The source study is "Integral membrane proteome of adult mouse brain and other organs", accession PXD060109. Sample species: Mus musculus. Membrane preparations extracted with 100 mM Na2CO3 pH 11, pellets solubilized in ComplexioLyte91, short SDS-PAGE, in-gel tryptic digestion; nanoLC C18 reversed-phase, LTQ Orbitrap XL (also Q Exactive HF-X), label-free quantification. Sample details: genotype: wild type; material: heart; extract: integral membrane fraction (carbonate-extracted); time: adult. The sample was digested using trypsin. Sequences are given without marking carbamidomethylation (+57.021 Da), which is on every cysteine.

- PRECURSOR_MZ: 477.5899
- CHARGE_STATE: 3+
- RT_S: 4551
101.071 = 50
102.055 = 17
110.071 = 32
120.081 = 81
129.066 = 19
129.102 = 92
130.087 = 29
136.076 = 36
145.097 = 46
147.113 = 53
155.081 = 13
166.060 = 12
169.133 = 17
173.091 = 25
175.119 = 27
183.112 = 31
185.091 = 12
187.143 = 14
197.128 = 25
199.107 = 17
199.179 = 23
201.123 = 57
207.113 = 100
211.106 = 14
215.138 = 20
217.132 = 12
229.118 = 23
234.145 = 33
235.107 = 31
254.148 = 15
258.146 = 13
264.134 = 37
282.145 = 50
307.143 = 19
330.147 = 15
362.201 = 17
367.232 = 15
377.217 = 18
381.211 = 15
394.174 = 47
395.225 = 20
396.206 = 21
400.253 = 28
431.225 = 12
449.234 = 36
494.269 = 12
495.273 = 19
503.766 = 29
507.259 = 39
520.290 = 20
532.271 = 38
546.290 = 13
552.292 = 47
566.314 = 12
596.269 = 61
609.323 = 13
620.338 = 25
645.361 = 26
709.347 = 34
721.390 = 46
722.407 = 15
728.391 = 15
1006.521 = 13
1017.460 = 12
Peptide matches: {"EVVPPSIIM[Oxidation]SSQK": "99%"}
Molecular formula: C62H107N15O21S | Error: -0.6 ppm | Matched intensity: 45% | Bonds covered: 9 of 12 | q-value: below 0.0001 | Organism: Mus musculus | Order taken from the database: E1-V2, P5-S6, S11-Q12
Peak assignments:
101.071  immonium Q
102.055  a1
129.102  y1-H2O
130.087  y1-NH3
147.113  y1
173.091  y3-NH3^2
201.123  a2
211.106  b2-H2O
229.118  b2
258.146  y2-NH3
264.134  int PPS-H2O
282.145  int PPS
362.201  y3
381.211  int VPPS
395.225  int PPSI
431.225  y4-H2O
449.234  y4
503.766  y9^2
520.290  y10-CH4SO^2
532.271  y5-CH4SO
552.292  y10^2
596.269  y5
609.323  b6
709.347  y6
722.407  b7
1006.521  y9
Likely also present: SFTLISCK, charge 2, m/z 478.25; its peaks: b2 235.107, y2 307.143, y3 394.174, y4 507.259, y5 620.338, y6 721.390